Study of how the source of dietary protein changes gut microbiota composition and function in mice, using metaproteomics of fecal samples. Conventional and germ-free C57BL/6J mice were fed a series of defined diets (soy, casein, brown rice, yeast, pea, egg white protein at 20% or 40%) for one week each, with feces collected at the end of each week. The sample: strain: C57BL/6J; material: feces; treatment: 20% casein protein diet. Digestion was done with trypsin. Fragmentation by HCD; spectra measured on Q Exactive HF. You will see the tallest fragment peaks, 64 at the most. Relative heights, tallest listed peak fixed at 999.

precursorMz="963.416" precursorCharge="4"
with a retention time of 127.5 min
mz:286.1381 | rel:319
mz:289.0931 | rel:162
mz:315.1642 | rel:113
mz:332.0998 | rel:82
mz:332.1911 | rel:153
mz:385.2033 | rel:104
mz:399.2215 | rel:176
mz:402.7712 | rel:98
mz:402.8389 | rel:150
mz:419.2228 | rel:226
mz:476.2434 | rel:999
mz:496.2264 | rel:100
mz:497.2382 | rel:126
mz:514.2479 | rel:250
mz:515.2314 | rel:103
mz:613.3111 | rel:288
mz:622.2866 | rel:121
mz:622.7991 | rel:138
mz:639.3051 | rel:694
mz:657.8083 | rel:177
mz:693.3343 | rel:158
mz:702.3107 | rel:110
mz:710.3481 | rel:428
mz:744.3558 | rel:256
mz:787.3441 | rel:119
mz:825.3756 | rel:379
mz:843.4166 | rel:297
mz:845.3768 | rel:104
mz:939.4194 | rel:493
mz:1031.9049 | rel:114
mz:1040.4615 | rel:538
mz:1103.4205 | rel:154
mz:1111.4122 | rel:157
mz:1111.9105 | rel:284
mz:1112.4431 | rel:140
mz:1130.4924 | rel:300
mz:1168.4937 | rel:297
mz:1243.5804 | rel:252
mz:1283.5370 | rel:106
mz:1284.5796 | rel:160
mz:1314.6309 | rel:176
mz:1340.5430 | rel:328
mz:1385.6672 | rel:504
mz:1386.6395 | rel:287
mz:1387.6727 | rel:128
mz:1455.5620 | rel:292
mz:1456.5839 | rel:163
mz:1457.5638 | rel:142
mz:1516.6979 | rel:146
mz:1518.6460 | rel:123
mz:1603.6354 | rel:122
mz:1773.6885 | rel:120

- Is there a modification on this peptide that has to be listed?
  Yes. What should be reported: carbamidomethylation on C17 and carbamidomethylation on C20.

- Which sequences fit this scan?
  DGLLDVMVGDDLAAMLC(cam)GAC(cam)GNFDGDQTNDAYGSQGK [0.99]

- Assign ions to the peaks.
  b3 286.1381; C(cam)GA internal 289.0931; y3-NH3 315.1642; C(cam)GN internal 332.0998; y3 332.1911; b4 399.2215; y4 419.2228; y5 476.2434; b5 514.2479; b6 613.3111; y6-NH3 622.2866; y6 639.3051; y7 710.3481; b7 744.3558; y8 825.3756; b8 843.4166; y9 939.4194; y10 1040.4615; y21(2+) 1111.4122; y21(2+) 13C 1111.9105; b11 1130.4924; b12 1243.5804; y12 1283.5370; b13 1314.6309; y13 1340.5430; b14 1385.6672; b15 1516.6979

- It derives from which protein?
  Mucin-2 (Fcgbp, E9Q9C6, Mus musculus), residues 2531 to 2567.

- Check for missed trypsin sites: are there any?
  None were missed.

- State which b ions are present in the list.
  b3, b4, b5, b6, b7, b8, b11, b12, b13, b14 and b15.